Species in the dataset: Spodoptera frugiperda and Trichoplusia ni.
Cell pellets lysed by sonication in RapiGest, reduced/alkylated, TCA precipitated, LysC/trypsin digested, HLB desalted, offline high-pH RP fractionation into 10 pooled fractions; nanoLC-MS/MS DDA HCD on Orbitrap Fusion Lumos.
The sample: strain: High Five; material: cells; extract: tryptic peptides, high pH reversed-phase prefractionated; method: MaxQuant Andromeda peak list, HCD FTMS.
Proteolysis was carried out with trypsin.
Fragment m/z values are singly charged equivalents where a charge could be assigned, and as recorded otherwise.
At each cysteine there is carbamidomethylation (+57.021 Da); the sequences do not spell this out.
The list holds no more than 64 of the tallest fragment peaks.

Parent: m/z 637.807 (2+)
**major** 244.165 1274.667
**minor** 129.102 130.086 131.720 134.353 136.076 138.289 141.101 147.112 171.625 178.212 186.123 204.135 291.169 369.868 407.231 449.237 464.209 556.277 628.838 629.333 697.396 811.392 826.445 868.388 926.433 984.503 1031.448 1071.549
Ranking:
* YGKDEQFYPK [99%]
Modified residues: none; Chemical formula: C60H83N13O18; Matched intensity: 31%; Bond coverage: 6 of 9; Source protein: Glutathione S-transferase 1-like (LOC113502990, A0A7E5WIQ1); Protein's organism: Trichoplusia ni; Order not shown by the fragments: G2-K3, E5-F7
Labelled peaks: 129.102 is y1-H2O; 130.086 is y1-NH3; 136.076 is imm Y; 147.112 is y1; 244.165 is y2; 407.231 is y3; 464.209 is b4; 556.277 is y9²⁺; 811.392 is y6; 868.388 is b7; 926.433 is y7; 1031.448 is b8